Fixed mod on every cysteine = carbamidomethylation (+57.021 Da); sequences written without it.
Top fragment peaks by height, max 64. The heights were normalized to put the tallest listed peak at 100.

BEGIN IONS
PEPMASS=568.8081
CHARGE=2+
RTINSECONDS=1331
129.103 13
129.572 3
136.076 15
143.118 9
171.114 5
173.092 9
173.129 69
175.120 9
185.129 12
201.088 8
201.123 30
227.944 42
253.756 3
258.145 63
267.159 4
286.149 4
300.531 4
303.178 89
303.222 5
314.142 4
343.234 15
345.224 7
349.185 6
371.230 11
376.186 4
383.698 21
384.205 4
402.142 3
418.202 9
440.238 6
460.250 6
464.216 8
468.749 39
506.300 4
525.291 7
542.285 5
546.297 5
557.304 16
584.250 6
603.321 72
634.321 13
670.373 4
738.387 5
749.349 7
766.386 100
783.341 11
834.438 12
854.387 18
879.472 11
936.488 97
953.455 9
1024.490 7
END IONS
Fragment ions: 175.120 [y1] | 303.178 [y2] | 418.202 [y3] | 546.297 [y4] | 603.321 [y5] | 766.386 [y6] | 383.698 [y6++] | 879.472 [y7] | 440.238 [y7++] | 936.488 [y8] | 468.749 [y8++] | 525.291 [y9++] | 201.123 [b2] | 258.145 [b3] | 371.230 [b4] | 834.438 [b8] | 286.149 [y2-NH3] | 749.349 [y6-NH3] | 173.129 [a2] | 343.234 [a4] | 143.118 [int(LG-CO)] | 171.114 [int(LG)] | 349.185 [int(YGK)] | 464.216 [int(YGKD)] | 136.076 [Imm-Y]
Proposed peptides:
1. SLGLYGKDQR (99%)
Mods: none; Formula: C49H81N15O16; Mass error: +2.7 ppm; Matched intensity: 76%; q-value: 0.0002; Neutral mass: 1135.602 Da

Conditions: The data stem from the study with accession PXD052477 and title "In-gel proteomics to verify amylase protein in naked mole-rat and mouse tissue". The study's record names Mus musculus and Heterocephalus glaber. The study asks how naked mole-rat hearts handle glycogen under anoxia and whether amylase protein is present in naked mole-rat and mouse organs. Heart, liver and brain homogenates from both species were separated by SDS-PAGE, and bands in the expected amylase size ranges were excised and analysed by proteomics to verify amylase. Recorded for this sample: extract: in-gel tryptic digest. Peptides were produced with trypsin as the protease. Which instrument and fragmentation? Orbitrap Exploris 480 and HCD.